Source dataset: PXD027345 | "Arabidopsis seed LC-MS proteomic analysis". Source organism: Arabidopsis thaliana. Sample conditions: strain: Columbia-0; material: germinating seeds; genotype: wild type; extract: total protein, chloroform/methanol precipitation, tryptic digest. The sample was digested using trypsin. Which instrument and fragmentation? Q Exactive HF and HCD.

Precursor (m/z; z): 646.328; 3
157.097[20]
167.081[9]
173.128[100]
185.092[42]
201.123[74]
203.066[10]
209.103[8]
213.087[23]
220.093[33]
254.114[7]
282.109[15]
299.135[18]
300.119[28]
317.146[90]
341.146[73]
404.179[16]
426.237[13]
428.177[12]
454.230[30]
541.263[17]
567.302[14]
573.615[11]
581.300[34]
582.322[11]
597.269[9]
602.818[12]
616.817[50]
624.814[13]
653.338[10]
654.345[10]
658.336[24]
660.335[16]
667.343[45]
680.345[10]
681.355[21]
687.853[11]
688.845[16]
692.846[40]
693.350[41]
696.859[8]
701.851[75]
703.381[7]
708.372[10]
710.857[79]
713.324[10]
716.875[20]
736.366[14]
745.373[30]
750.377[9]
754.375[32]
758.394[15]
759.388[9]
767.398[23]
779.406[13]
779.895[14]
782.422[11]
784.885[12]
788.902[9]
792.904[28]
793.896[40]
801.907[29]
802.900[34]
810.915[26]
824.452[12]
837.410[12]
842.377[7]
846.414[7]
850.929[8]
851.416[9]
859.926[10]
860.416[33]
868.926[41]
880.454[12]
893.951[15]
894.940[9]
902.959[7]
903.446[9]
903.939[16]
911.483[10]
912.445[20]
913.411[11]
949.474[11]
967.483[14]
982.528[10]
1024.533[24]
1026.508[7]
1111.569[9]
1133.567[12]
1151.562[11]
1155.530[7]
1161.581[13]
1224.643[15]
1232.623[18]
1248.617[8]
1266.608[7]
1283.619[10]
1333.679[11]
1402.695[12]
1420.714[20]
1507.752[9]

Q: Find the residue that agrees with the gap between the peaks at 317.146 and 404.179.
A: gap=87.033; residue=serine (S); residue mass=87.032

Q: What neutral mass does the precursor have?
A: Take the m/z, subtract 1.00728, multiply what remains by 3, and you get 1935.962 Da.

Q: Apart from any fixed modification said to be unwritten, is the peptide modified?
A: The answer is no.

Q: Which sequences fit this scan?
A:
1) ISPDQIKELAEHATSPSN - 0.99

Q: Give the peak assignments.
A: a2 173.13; y3 317.15; b2 201.12; PDQ internal 341.15; y16 2+ 868.93; y16-NH3 2+ 860.42; y2 220.09; y14-NH3 2+ 754.38; PDQI internal 454.23; b15-H2O 2+ 801.91; y3-NH3 300.12; b15 2+ 810.92; b14 2+ 767.40; b12 2+ 681.36; b13 2+ 716.88; y17 2+ 912.45; y3-H2O 299.14; b5 541.26; y4 404.18; y17-NH3 2+ 903.94; b17-H2O 2+ 893.95; b11 1224.64; b14-H2O 2+ 758.39; SPDQ internal 428.18; y9 913.41; PDQIK internal 582.32; y12 1283.62; b6 654.35; y7 713.32; y2-NH3 203.07; y16-H2O 2+ 859.93; b8 911.48; y17-H2O 2+ 903.45; y14-NH3 1507.75; b16-NH3 2+ 850.93; b17 2+ 902.96; y12-NH3 1266.61; y11 1155.53

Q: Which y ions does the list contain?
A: y2, y3, y4, y7, y9, y11, y12, y16 and y17.